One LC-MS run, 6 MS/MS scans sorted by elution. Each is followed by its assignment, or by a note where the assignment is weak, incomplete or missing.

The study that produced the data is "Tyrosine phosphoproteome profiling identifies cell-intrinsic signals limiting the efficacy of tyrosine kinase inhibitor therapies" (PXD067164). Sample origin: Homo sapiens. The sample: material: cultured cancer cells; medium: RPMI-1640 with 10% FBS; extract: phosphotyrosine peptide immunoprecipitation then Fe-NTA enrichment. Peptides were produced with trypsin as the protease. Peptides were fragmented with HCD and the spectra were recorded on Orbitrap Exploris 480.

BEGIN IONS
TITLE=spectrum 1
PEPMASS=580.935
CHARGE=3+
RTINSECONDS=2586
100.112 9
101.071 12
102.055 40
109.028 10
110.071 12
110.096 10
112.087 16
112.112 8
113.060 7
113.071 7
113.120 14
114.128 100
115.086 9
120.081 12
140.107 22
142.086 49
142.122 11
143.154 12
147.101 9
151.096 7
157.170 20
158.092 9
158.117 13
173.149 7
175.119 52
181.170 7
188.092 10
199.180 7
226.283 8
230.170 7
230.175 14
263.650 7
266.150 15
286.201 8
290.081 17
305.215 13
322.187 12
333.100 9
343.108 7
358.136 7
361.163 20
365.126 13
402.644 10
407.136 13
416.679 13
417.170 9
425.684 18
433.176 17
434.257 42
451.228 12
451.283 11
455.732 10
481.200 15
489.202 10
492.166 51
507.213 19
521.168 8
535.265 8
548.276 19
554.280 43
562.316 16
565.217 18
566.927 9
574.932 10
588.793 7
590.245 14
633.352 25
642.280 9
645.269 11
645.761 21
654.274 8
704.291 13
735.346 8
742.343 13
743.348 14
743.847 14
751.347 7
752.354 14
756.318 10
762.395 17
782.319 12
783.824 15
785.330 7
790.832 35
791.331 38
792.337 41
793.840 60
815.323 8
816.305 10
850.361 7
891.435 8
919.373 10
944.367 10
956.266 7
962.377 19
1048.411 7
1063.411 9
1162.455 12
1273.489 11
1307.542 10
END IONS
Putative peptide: (tmtpro)-EQAEEERY(ph)FR
Chance of being right: 99%
PTMs: a TMTpro tag on the N-terminus and phosphorylation on Y8
Calculated mass: 1739.7841 Da
Protein match: ATPase inhibitor, mitochondrial (ATP5IF1, Q9UII2)
Peak assignments:
- 101.071: imm(Q)
- 102.055: imm(E)
- 112.087: imm(R-NH3)
- 120.081: imm(F)
- 158.092: y_1-NH3
- 175.119: y_1
- 305.215: intact tag
- 322.187: y_2
- 361.163: y_4++
- 416.679: y_5-H2O++
- 417.170: y_5-NH3++
- 425.684: y_5++
- 434.257: b_1
- 481.200: y_6-H2O++
- 548.276: precursor-H3PO4+++
- 562.316: b_2
- 565.217: y_3
- 574.932: precursor-H2O+++
- 588.793: b_7++
- 590.245: y_8++
- 633.352: b_3
- 645.269: y_9-H2O++
- 645.761: y_9-NH3++
- 654.274: y_9++
- 704.291: y_4-NH3
- 762.395: b_4
- 850.361: y_5
- 891.435: b_5
- 962.377: y_6-NH3
- 1162.455: y_8-NH3
- 1307.542: y_9

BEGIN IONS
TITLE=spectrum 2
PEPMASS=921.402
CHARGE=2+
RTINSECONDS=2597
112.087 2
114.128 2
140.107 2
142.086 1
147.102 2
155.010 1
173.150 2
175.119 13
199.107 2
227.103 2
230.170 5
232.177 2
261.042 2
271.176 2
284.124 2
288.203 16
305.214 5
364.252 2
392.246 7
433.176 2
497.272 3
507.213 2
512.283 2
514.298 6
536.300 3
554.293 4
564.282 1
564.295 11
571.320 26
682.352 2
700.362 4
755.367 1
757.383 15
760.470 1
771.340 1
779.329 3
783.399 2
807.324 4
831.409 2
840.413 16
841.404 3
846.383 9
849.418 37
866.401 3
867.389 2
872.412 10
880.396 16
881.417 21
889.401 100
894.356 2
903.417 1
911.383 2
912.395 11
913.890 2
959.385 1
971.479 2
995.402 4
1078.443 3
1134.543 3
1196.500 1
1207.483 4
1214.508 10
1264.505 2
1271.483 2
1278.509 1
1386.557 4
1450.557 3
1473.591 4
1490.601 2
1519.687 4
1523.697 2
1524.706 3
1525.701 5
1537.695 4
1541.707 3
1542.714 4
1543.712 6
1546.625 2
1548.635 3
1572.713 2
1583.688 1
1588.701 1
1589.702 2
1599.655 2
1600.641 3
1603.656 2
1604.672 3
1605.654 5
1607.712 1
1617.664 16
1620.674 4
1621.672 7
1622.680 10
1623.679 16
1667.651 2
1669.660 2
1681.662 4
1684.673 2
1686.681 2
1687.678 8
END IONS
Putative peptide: (tmtpro)-SGDY(ph)STM(ox)EGPELR
Chance of being right: 99%
PTMs: a TMTpro tag on the N-terminus, phosphorylation on Y4 and oxidation on M7
Calculated mass: 1840.7875 Da
Protein match: Rho GTPase-activating protein 39 (ARHGAP39, Q9C0H5)
Peak assignments:
- 112.087: imm(R-NH3)
- 175.119: y_1
- 271.176: y_2-NH3
- 284.124: internal-EGP
- 288.203: y_2
- 305.214: intact tag
- 364.252: a_1
- 392.246: b_1
- 497.272: y_4-NH3
- 514.298: y_4
- 536.300: a_3
- 554.293: y_5-NH3
- 564.295: b_3
- 571.320: y_5
- 682.352: y_6-H2O
- 700.362: y_6
- 779.329: a_4
- 783.399: y_7-CH4SO
- 807.324: b_4
- 872.412: precursor-H3PO4++
- 889.401: precursor-CH4SO++
- 894.356: b_5
- 912.395: precursor-H2O++
- 971.479: y_9-CH4SO
- 995.402: b_6
- 1078.443: b_7-CH4SO
- 1207.483: b_8-CH4SO
- 1214.508: y_10-CH4SO
- 1264.505: b_9-CH4SO
- 1271.483: b_8
- 1278.509: y_10
- 1386.557: y_12-CH4SO
- 1450.557: y_12
- 1490.601: b_11-CH4SO

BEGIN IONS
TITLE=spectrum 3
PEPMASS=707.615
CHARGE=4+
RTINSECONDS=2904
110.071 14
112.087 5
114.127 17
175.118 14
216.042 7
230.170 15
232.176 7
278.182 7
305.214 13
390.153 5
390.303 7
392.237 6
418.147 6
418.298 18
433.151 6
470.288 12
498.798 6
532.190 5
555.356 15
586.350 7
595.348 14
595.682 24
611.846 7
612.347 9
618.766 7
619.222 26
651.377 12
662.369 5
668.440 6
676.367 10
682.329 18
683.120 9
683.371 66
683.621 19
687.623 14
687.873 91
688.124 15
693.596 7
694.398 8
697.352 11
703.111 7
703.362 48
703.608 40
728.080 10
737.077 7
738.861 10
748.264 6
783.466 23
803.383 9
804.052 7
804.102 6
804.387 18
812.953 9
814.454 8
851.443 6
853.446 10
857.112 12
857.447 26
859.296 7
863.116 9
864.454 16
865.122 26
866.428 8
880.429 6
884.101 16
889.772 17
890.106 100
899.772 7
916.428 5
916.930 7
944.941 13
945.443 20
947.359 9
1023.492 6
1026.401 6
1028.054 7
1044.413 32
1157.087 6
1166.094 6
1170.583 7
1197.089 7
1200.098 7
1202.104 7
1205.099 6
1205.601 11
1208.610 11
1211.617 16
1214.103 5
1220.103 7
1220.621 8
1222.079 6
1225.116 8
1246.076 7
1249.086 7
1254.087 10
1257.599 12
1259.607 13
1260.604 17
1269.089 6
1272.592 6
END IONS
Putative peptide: (tmtpro)-IHIDRGPEEK(tmtpro)PAQESNY(ph)R
Chance of being right: 99%
PTMs: a TMTpro tag on the N-terminus, a TMTpro tag on K10 and phosphorylation on Y17
Calculated mass: 2826.4311 Da
Protein match: Sodium-dependent phosphate transporter 2 (SLC20A2, Q08357)
Peak assignments:
- 110.071: imm(H)
- 112.087: imm(R-NH3)
- 175.118: y_1
- 216.042: imm(Y(ph))
- 278.182: b_2++
- 305.214: intact tag
- 390.303: a_1
- 392.237: b_4++
- 418.147: y_2
- 418.298: b_1
- 470.288: b_5++
- 498.798: b_6++
- 532.190: y_3
- 555.356: b_2
- 595.348: b_10+++
- 595.682: b_10+++ isotope
- 611.846: b_8++
- 612.347: b_8++ isotope
- 619.222: y_4
- 651.377: b_12+++
- 668.440: b_3
- 676.367: b_9++
- 682.329: y_14+++
- 683.120: precursor-H3PO4++++
- 703.111: precursor-H2O++++
- 703.362: precursor-NH3++++
- 703.608: precursor-NH3++++ isotope
- 737.077: b_14+++
- 738.861: y_9++
- 748.264: y_5
- 783.466: b_4
- 803.383: y_10++
- 804.052: y_17+++
- 804.102: b_16+++
- 804.387: y_17+++ isotope
- 859.296: y_6-NH3
- 916.428: y_12++
- 916.930: y_12++ isotope
- 944.941: y_13++
- 945.443: y_13++ isotope
- 947.359: y_7
- 1026.401: y_8-H2O
- 1044.413: y_8

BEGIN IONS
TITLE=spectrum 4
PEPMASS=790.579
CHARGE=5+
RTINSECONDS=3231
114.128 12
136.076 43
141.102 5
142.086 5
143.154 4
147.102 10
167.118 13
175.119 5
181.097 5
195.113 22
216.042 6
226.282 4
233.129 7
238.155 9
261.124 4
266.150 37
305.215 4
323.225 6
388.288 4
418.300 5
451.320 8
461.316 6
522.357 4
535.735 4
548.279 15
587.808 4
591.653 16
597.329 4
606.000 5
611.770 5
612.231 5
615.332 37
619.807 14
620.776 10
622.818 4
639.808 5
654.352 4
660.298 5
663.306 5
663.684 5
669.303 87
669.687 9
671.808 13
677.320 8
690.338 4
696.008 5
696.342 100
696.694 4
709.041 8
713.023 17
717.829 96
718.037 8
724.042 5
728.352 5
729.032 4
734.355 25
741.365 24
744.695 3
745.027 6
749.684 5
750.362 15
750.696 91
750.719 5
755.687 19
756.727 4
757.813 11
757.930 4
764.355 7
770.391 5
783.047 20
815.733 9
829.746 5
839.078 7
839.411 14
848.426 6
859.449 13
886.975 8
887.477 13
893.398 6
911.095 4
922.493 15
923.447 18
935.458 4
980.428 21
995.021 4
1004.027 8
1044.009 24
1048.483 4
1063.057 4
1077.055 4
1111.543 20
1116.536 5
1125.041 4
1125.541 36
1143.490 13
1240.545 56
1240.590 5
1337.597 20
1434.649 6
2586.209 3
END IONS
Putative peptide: (tmtpro)-RPHK(tmtpro)EEEEEAY(ph)YPPAPPPYSETDSQASR
Chance of being right: 60%
Other contenders: (tmtpro)-RPHK(tmtpro)EEEEEAYY(ph)PPAPPPYSETDSQASR 40%
Too few site-determining ions to place the modification firmly.
Protein match: Lipolysis-stimulated lipoprotein receptor (LSR, Q86X29)
Peak assignments (top candidate):
- 136.076: imm(Y)
- 167.118: internal-PP-CO
- 175.119: y_1
- 195.113: internal-PP
- 216.042: imm(Y(ph))
- 233.129: internal-YP-CO
- 261.124: internal-YP
- 266.150: internal-PPA
- 305.215: intact tag
- 461.316: b_1
- 548.279: y_5
- 591.653: b_9+++
- 611.770: y_11-H2O++
- 615.332: b_10+++
- 620.776: y_11++
- 660.298: y_12-H2O++
- 663.306: y_6
- 669.303: y_12++
- 696.342: b_11+++
- 717.829: y_13++
- 750.696: b_12+++
- 757.930: b_7++
- 764.355: y_7
- 783.047: b_13+++
- 839.078: b_15+++
- 839.411: b_15+++ isotope
- 886.975: b_9++
- 887.477: b_9++ isotope
- 893.398: y_8
- 922.493: b_10++
- 980.428: y_9
- 1044.009: b_11++
- 1116.536: b_12-H2O++
- 1125.541: b_12++
- 1143.490: y_10
- 1240.545: y_11
- 1337.597: y_12
- 1434.649: y_13

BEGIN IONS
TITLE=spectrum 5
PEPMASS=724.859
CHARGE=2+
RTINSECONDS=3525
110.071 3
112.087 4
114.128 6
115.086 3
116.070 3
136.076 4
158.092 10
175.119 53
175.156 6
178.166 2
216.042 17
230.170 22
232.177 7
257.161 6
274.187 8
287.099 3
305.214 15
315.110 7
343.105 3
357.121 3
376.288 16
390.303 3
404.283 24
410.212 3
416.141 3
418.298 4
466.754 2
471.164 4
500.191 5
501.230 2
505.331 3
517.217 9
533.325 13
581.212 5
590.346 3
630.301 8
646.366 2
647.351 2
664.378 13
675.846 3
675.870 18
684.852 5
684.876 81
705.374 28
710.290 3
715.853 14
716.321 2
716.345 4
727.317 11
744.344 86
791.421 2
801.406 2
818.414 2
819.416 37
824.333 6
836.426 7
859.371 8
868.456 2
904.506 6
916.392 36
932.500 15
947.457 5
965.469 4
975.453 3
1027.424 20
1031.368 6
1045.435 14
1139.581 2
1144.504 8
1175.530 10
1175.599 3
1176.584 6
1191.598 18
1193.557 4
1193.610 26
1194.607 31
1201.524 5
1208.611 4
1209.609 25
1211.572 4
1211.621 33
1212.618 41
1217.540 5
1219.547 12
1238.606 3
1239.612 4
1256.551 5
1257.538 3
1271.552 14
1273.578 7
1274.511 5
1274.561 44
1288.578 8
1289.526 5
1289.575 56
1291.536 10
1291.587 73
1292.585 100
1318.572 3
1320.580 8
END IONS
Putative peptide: (tmtpro)-VEGDNIY(ph)VR
Chance of being right: 99%
PTMs: a TMTpro tag on the N-terminus and phosphorylation on Y7
Calculated mass: 1447.7033 Da
Protein match: Band 4.1-like protein 2 (EPB41L2, O43491)
Peak assignments:
- 112.087: imm(R-NH3)
- 136.076: imm(Y)
- 158.092: y_1-NH3
- 175.119: y_1
- 216.042: imm(Y(ph))
- 257.161: y_2-NH3
- 274.187: y_2
- 287.099: internal-GDN
- 305.214: intact tag
- 376.288: a_1
- 404.283: b_1
- 416.141: internal-EGDN
- 471.164: internal-NIY(ph)
- 500.191: y_3-NH3
- 505.331: a_2
- 517.217: y_3
- 533.325: b_2
- 590.346: b_3
- 630.301: y_4
- 675.870: precursor-H3PO4++
- 705.374: b_4
- 715.853: precursor-H2O++
- 716.345: precursor-NH3++
- 727.317: y_5-NH3
- 744.344: y_5
- 791.421: a_5
- 801.406: b_5-H2O
- 819.416: b_5
- 859.371: y_6
- 904.506: a_6
- 916.392: y_7
- 932.500: b_6
- 1027.424: y_8-H2O
- 1045.435: y_8
- 1175.530: b_7

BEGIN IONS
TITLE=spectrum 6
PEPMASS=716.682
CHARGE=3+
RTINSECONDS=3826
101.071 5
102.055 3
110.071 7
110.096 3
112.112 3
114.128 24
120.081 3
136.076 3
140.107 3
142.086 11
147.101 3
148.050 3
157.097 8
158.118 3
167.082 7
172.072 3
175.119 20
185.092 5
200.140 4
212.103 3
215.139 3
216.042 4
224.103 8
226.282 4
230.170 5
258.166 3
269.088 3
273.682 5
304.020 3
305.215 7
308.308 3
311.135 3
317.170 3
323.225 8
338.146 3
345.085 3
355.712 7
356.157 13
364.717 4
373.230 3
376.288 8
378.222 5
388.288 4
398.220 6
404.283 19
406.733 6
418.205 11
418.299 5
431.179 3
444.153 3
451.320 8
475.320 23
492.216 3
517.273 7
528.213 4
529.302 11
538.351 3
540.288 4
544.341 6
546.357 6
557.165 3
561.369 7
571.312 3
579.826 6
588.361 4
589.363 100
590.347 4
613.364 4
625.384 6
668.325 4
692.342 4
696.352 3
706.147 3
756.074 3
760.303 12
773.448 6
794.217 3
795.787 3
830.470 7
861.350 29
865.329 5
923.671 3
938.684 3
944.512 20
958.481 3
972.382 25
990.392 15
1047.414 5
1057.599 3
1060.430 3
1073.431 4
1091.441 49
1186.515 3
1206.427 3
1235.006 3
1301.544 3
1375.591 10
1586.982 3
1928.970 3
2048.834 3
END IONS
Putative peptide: (tmtpro)-VANPSGNLTETY(ph)VQDR
Chance of being right: 99%
PTMs: a TMTpro tag on the N-terminus and phosphorylation on Y12
Calculated mass: 2147.0221 Da
Protein match: Filamin-A (FLNA, P21333)
Peak assignments:
- 101.071: imm(Q)
- 102.055: imm(E)
- 136.076: imm(Y)
- 157.097: internal-PS-CO
- 167.082: internal-PS-H2O
- 172.072: internal-GN
- 175.119: y_1
- 185.092: internal-PS
- 212.103: internal-NP
- 215.139: internal-LT
- 216.042: imm(Y(ph))
- 305.215: intact tag
- 345.085: internal-TY(ph)
- 356.157: internal-NPSG
- 376.288: a_1
- 404.283: b_1
- 418.205: y_3
- 431.179: y_6++
- 444.153: internal-TY(ph)V
- 475.320: b_2
- 517.273: y_4
- 561.369: a_3
- 589.363: b_3
- 760.303: y_5
- 773.448: b_5
- 830.470: b_6
- 861.350: y_6
- 944.512: b_7
- 972.382: y_7-H2O
- 990.392: y_7
- 1057.599: b_8
- 1073.431: y_8-H2O
- 1091.441: y_8
- 1186.515: y_9-H2O
- 1301.544: y_10-NH3
- 1375.591: y_11